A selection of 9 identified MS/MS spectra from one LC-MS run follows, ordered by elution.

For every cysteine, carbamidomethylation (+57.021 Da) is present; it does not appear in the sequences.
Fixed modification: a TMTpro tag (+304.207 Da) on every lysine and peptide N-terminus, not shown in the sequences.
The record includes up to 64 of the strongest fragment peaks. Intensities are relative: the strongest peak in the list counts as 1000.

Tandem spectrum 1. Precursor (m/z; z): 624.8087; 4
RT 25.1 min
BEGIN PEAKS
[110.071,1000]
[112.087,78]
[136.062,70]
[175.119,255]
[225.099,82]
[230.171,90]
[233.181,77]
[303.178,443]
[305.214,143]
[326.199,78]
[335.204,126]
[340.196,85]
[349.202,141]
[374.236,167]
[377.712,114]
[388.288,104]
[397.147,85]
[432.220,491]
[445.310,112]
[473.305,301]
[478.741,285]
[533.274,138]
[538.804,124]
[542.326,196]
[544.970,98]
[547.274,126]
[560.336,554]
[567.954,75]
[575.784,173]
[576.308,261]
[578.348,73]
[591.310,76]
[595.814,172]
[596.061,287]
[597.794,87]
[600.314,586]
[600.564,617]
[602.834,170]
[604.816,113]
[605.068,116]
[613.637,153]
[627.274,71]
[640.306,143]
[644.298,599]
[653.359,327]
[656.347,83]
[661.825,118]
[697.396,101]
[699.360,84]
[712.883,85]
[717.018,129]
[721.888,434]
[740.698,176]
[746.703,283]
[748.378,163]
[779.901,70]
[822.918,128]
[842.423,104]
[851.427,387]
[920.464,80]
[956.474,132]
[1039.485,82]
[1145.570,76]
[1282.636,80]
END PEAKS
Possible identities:
- SVSHGS[Phospho]N[Deamidated]HTQKPDEQR | 0.90
Calculated mass: 2495.2051 Da; Neutral mass: 2495.206 Da
Peak labels: y1 175.119, y2 303.178, y3 432.220, y5 644.298, y6^2 538.804, y7^2 602.834, y8^2 653.359, y9^2 721.888, b3 578.348, y5-17 627.274, y9-18^2 712.883, y12-98^2 842.423, b2-18 473.305, b3-18 560.336, b4-18 697.396, b4-18^2 349.202, b5-18^2 377.712, b7-98 956.474, b7-98^2 478.741, b8-98^2 547.274, b9-98^2 597.794, b10-98^2 661.825, prec-98^4 600.314, internal SH 225.099, immonium H 110.071, immonium R-17 112.087, cleaved tag 305.214, prec-98^4 13C 600.564

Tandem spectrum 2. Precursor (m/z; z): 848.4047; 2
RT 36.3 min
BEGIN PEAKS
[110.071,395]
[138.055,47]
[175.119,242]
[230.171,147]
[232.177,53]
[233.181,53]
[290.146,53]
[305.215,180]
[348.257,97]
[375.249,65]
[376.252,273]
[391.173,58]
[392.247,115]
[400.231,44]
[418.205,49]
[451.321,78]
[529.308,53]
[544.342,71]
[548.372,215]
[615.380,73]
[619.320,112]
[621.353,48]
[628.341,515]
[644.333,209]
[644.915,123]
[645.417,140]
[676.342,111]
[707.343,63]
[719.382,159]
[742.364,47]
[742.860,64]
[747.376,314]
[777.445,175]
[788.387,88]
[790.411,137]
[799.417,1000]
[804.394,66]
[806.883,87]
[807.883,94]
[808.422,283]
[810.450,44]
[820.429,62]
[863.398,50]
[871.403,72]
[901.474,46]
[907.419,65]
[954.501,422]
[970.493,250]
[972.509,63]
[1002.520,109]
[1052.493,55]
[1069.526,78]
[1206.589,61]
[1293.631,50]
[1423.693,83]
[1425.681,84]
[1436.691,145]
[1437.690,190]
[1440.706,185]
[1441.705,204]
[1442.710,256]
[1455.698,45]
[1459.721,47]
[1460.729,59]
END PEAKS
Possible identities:
- SHDGSLS[Phospho]PLQDR | 0.99
Calculated mass: 1694.7950 Da; Neutral mass: 1694.795 Da
Peak labels: y1 175.119, y2 290.146, y3 418.205, y5 628.341, b1 392.247, b2 529.308, b3 644.333, b5 788.387, b6 901.474, y7-98 810.450, y9-98 954.501, y10-98 1069.526, y11-98 1206.589, b7-98 970.493, prec-98^2 799.417, immonium H 110.071, cleaved tag 305.215

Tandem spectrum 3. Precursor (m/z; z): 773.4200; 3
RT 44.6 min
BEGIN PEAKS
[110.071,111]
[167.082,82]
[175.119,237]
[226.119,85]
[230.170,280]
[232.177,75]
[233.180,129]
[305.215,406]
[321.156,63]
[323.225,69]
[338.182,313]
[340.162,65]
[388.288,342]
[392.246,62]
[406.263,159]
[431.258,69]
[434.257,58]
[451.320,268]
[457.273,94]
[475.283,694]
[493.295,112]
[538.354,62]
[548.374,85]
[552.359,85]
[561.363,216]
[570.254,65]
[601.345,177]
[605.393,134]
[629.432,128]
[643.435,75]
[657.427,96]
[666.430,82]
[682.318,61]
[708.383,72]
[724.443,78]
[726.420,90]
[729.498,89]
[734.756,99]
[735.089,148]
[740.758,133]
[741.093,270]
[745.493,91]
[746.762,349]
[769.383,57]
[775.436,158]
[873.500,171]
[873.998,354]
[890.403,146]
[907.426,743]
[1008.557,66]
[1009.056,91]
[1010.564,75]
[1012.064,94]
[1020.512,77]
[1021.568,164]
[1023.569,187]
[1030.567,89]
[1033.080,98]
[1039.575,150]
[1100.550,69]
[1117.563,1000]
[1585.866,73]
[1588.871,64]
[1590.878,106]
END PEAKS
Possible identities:
- TS[Phospho]PVKPIPQNTEYR | 0.99
Calculated mass: 2317.2328 Da; Neutral mass: 2317.238 Da
Peak labels: y1 175.119, y2 338.182, y5 682.318, y7 907.426, y8 1020.512, y9 1117.563, y10^2 775.436, y12^2 873.500, b1 406.263, b4 769.383, b5^2 601.345, y2-17 321.156, y7-17 890.403, b2-98 475.283, b5-98^2 552.359, b7-98^2 657.427, prec-98^3 740.758, internal PQ 226.119, internal PQN 340.162, internal PQNTE 570.254, internal PVK 629.432, cleaved tag 305.215, prec-98^3 13C 741.093, y12^2 13C 873.998

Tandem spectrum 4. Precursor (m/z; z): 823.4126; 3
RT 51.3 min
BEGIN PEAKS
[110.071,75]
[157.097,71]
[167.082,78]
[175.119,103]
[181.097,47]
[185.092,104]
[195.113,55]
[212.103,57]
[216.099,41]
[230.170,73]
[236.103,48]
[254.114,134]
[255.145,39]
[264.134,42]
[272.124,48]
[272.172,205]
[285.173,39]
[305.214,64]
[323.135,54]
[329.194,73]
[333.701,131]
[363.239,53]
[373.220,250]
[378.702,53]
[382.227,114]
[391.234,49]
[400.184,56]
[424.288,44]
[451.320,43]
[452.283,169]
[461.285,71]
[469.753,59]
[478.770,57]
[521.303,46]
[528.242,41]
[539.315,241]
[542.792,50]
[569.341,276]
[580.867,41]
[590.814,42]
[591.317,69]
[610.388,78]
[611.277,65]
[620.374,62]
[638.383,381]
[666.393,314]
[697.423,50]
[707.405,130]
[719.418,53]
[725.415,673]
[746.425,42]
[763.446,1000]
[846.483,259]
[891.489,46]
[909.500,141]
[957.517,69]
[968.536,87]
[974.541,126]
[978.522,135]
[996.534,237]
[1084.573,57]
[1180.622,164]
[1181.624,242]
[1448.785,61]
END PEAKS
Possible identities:
- FSVSPSSPSSQQT[Phospho]PPPVTPR at M+1 | 0.98
Calculated mass: 2466.2117 Da; Neutral mass: 2467.216 Da (M+1 peak)
Peak labels: y1 175.119, y2 272.172, y3 373.220, y5 569.341, y5^2 285.173, y6 666.393, y6^2 333.701, y7 763.446, y7^2 382.227, b1 452.283, b2 539.315, b3 638.383, b4 725.415, b6 909.500, b7 996.534, b9 1180.622, y2-17 255.145, y7-17 746.425, y8-98 846.483, y9-98 974.541, b2-18 521.303, b3-18 620.374, b4-18 707.405, b6-18 891.489, b7-18 978.522, a1 424.288, a3 610.388, a4 697.423, a7 968.536, internal SP-28 157.097, internal SP-18 167.082, internal SP 185.092, internal PP 195.113, internal SQ 216.099, internal SPS-18 254.114, internal SPS 272.124, internal PPPV 391.234, internal PSSQ 400.184, internal PSSQQ 528.242, cleaved tag 305.214, b9 13C 1181.624

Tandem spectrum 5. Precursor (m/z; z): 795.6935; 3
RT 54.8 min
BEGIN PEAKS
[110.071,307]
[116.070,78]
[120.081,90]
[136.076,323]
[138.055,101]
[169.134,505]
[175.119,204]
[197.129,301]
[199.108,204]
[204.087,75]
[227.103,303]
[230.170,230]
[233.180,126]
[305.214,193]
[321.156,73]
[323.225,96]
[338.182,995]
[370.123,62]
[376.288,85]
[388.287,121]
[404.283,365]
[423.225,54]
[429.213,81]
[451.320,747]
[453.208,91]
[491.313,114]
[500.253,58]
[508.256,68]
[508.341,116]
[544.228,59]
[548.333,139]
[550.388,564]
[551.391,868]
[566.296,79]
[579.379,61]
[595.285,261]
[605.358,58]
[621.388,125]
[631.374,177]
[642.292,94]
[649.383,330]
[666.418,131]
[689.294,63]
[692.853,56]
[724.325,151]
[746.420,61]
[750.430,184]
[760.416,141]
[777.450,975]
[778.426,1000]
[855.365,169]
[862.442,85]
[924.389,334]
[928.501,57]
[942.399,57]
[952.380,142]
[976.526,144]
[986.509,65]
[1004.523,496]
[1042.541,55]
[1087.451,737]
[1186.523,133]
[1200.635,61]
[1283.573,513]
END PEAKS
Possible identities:
- VSGTEPEPVYS[Phospho]MEAADYR | 0.99
Calculated mass: 2384.0568 Da; Neutral mass: 2384.059 Da
Peak labels: y1 175.119, y2 338.182, y3 453.208, y5 595.285, y6 724.325, y7 855.365, b1 404.283, b2 491.313, b3 548.333, b4 649.383, b5 778.426, b7 1004.523, b9 1200.635, y2-17 321.156, y8-98 924.389, y9-98 1087.451, y9-98^2 544.228, y10-98 1186.523, y11-98 1283.573, y11-98^2 642.292, y17-98^2 942.399, b4-18 631.374, b5-18 760.416, b7-18 986.509, a1 376.288, a4 621.388, a5 750.430, a7 976.526, internal PV-28 169.134, internal PV 197.129, internal EP-28 199.108, internal EP 227.103, internal PEPV 423.225, immonium Y 136.076, cleaved tag 305.214

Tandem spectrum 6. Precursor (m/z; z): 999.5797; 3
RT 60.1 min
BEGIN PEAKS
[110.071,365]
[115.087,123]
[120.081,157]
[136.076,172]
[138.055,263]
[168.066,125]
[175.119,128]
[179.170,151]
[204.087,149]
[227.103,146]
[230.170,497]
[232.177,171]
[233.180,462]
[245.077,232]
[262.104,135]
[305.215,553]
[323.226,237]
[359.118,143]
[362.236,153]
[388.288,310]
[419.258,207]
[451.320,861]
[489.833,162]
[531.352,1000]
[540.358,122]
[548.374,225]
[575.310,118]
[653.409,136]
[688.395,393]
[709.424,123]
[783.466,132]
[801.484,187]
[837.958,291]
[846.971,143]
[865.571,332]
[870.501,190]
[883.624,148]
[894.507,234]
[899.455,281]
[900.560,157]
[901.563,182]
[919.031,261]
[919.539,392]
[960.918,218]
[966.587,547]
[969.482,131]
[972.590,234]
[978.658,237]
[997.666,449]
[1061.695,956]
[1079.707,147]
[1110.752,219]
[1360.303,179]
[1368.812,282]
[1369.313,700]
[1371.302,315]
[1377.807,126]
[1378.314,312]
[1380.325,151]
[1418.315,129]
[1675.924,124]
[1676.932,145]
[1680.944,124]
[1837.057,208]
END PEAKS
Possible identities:
- GAKLT[Phospho]PEEEEILNKK at M+1 | 0.99
Calculated mass: 2994.7149 Da; Neutral mass: 2995.717 Da (M+1 peak)
Peak labels: y1 451.320, y2 883.624, y3 997.666, y4 1110.752, y9^2 870.501, y10 1837.057, y10^2 919.031, b1 362.236, b3 865.571, b4 978.658, b4^2 489.833, b5-98 1061.695, b5-98^2 531.352, b10-98^2 837.958, b11-98^2 894.507, prec-98^3 966.587, cleaved tag 305.215, y10^2 13C 919.539

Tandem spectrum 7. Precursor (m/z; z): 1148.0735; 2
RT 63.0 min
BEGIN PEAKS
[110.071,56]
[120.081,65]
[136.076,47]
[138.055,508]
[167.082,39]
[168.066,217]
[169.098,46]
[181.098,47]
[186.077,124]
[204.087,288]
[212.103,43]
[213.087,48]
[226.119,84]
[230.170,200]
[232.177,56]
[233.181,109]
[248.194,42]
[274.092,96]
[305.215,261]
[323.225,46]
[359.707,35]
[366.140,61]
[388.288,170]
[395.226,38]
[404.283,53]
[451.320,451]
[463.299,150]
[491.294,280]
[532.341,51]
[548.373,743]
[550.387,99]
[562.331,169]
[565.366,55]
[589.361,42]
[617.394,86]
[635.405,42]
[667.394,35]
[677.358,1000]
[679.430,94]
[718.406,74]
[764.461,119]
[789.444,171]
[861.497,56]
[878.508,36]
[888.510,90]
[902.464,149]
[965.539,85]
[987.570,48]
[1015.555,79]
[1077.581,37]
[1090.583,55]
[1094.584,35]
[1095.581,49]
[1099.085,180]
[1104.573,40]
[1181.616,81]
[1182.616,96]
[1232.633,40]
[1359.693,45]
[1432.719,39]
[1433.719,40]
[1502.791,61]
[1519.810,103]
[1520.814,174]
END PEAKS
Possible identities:
- WADPQISESNFS[Phospho]PK at M+1 | 0.95
Calculated mass: 2293.1277 Da; Neutral mass: 2294.132 Da (M+1 peak)
Peak labels: y1 451.320, y2 548.373, b1 491.294, b2 562.331, b3 677.358, b5 902.464, b6 1015.555, y3-98 617.394, y4-98 764.461, y5-98 878.508, y6-98 965.539, y7-98 1094.584, y8-98 1181.616, y11-98 1519.810, a1 463.299, internal DP 213.087, internal PQ 226.119, immonium F 120.081, cleaved tag 305.215, y7-98 13C 1095.581, y8-98 13C 1182.616, y11-98 13C 1520.814

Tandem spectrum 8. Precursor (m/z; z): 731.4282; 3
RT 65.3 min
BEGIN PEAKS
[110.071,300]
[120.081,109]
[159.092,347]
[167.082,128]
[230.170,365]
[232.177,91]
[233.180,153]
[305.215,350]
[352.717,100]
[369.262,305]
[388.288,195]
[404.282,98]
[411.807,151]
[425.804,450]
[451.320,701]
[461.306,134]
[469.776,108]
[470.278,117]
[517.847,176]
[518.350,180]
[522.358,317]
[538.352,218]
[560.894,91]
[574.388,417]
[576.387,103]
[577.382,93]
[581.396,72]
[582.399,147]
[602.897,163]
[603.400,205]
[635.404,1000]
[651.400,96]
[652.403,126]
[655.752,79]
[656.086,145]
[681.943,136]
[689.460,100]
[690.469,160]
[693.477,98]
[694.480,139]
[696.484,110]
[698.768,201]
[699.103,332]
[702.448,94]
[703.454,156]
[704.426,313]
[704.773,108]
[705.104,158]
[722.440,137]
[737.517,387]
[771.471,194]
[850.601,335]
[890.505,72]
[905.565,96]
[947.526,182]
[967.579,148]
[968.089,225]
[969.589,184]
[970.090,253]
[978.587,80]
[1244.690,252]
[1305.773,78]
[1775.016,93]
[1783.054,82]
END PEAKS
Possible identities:
- KIPSLGWS[Phospho]PSK | 0.99
Calculated mass: 2191.2588 Da; Neutral mass: 2191.263 Da
Peak labels: y1 451.320, y2 538.352, y3 635.404, b1 737.517, b1^2 369.262, b2 850.601, b2^2 425.804, b4^2 517.847, b5^2 574.388, b6^2 602.897, y4-98 704.426, y4-98^2 352.717, y5-98 890.505, y6-98 947.526, y9-98 1244.690, prec-98^3 698.768, immonium W 159.092, cleaved tag 305.215, b4^2 13C 518.350, b6^2 13C 603.400, prec-98^3 13C 699.103

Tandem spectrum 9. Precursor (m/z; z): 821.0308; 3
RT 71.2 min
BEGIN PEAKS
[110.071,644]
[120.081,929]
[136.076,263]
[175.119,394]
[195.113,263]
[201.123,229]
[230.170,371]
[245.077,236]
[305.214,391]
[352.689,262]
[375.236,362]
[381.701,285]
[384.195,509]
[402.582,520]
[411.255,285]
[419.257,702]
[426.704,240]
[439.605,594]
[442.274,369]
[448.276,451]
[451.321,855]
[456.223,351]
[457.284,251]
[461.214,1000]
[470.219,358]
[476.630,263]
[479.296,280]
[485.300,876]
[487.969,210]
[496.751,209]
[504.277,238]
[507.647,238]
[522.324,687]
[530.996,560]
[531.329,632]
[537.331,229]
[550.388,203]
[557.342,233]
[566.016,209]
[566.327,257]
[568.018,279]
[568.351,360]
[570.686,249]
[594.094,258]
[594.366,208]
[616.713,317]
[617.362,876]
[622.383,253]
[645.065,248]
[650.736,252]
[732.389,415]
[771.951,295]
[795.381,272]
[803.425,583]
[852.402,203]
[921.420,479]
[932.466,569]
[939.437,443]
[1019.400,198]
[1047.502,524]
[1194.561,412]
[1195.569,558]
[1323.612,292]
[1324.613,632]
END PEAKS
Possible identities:
- NFS[Phospho]CGSVEFDEADLESLR at M+2 | 0.99
Calculated mass: 2458.0684 Da; Neutral mass: 2460.071 Da (M+2 peak)
Peak labels: y1 175.119, y3 375.236, y4 504.277, y5 617.362, y6 732.389, y7 803.425, y8 932.466, y9 1047.502, y10 1194.561, y11 1323.612, b1 419.257, b2 566.327, b4-98 795.381, b5-98 852.402, b6-98 939.437, b6-18 1019.400, immonium F 120.081, cleaved tag 305.214, y10 13C 1195.569, y11 13C 1324.613

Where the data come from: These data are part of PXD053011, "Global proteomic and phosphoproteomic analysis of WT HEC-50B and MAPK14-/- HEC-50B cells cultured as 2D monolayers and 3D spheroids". Biological source: Homo sapiens. The enzyme used for digestion was trypsin. Spectra were recorded on Orbitrap Exploris 480 using HCD fragmentation.